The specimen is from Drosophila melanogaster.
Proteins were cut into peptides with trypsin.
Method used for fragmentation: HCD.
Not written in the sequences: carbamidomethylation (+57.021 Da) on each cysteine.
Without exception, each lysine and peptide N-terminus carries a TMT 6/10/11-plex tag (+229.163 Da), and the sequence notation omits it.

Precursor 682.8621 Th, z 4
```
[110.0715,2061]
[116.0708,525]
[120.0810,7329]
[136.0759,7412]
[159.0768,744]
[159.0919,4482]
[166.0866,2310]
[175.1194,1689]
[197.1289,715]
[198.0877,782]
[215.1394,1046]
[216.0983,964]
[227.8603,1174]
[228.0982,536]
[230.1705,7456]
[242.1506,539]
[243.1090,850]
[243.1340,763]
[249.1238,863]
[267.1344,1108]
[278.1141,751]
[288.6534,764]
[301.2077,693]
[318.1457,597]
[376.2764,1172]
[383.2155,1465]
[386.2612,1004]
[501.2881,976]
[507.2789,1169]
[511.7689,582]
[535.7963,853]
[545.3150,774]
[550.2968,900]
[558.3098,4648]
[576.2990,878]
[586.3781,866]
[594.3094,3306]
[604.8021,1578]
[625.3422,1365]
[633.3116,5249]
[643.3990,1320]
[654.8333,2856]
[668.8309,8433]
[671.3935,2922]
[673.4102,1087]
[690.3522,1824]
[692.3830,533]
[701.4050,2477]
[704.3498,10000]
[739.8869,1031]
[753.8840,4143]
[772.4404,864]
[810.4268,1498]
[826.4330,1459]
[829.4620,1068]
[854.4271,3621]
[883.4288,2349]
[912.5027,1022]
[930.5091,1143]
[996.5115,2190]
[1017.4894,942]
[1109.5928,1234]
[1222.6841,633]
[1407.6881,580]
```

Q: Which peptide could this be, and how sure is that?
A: SRDGFVMGEGAAVLLLEELEHAR
Conf.: firm, 99%

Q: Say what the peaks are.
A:
- 110.0715: Imm-H
- 120.0810: Imm-F
- 175.1194: y1
- 215.1394: internal-LE-CO
- 230.1705: whole tag
- 242.1506: internal-AAV
- 243.1340: internal-LE
- 383.2155: y3
- 511.7689: b7++
- 604.8021: b9++
- 625.3422: y5
- 633.3116: b10++
- 668.8309: b11++
- 704.3498: b12++
- 753.8840: b13++
- 810.4268: b14++
- 883.4288: y7
- 996.5115: y8
- 1109.5928: y9
- 1222.6841: y10
- 1407.6881: b12

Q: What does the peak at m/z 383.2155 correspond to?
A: Ion: y3. m/z: 383.2155. Corresponds to the last 3 residues (HAR), charge 1+.